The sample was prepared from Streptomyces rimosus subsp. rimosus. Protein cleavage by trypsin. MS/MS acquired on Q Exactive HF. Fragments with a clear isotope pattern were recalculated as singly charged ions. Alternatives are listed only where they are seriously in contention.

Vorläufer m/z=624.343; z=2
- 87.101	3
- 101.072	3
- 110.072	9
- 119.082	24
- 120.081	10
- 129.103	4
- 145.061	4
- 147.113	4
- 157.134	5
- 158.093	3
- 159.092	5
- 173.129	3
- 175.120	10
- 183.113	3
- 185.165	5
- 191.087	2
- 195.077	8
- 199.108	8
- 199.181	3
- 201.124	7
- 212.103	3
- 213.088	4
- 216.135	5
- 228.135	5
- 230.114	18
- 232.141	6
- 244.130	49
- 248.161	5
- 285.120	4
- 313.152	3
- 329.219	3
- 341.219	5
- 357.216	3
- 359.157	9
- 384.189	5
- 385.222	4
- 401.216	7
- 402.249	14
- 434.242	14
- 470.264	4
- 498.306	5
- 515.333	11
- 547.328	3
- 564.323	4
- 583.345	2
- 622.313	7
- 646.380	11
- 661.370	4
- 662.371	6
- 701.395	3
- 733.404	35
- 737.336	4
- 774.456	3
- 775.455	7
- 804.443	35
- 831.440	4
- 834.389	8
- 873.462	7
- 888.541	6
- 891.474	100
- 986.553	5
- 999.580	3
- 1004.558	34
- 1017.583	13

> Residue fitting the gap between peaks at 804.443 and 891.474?
The match is serine (S): gap 87.031, residue mass 87.032.

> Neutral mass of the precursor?
A neutral mass of 1246.671 Da follows from (m/z − 1.00728) × 2.

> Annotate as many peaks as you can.
m/z 175.12: y1
m/z 232.14: y2
m/z 402.25: y4
m/z 515.33: y5
m/z 733.40: y7
m/z 804.44: y8
m/z 891.47: y9
m/z 1004.56: y10
m/z 145.06: b2
m/z 244.13: b3
m/z 357.22: b4
m/z 158.09: y1-NH3
m/z 385.22: y4-NH3
m/z 498.31: y5-NH3
m/z 873.46: y9-H2O
m/z 986.55: y10-H2O
m/z 216.14: a3
m/z 329.22: a4
m/z 173.13: internal IS-CO
m/z 183.11: internal IS-H2O
m/z 201.12: internal IS
m/z 228.14: internal GLG
m/z 341.22: internal LGLG

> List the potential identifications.
SGVISASMLGLGR 99%

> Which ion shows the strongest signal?
Identity of m/z 891.474: y9 - the last 9 residues (SASMLGLGR), charge 1+.

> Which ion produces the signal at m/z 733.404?
m/z 733.404 is assigned as y7, that is, the last 7 residues (SMLGLGR), charge 1+.

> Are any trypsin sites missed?
There are none.

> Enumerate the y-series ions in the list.
y1, y2, y4, y5, y7, y8, y9 and y10.